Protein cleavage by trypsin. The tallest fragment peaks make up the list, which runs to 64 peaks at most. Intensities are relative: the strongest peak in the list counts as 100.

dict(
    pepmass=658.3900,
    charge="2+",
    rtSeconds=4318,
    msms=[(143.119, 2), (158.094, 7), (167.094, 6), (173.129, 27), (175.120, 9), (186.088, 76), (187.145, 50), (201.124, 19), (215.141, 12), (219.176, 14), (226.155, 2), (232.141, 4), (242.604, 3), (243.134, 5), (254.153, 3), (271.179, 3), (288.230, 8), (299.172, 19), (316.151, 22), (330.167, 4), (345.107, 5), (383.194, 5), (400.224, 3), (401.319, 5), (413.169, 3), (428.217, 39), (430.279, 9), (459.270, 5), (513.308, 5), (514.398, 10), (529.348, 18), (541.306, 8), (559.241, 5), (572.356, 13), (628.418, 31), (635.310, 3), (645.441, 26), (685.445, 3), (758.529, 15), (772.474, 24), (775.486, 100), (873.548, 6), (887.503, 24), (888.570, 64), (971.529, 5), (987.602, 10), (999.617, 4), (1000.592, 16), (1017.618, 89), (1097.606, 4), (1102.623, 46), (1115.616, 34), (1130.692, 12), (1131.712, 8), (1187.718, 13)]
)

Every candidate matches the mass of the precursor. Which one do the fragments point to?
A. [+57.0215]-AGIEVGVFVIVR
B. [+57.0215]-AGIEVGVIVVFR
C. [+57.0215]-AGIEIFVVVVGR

C ([+57.0215]-AGIEIFVVVVGR).

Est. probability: 0.85
Peak annotations:
* 158.09 = a2
* 175.12 = y1
* 186.09 = b2
* 215.14 = internal IE-CO
* 232.14 = y2
* 243.13 = internal IE
* 271.18 = a3
* 299.17 = b3
* 400.22 = a4
* 428.22 = b4
* 430.28 = y4
* 513.31 = a5
* 529.35 = y5
* 541.31 = b5
* 628.42 = y6
* 775.49 = y7
* 888.57 = y8
* 1000.59 = y9-NH3
* 1017.62 = y9
* 1130.69 = y10
* 1187.72 = y11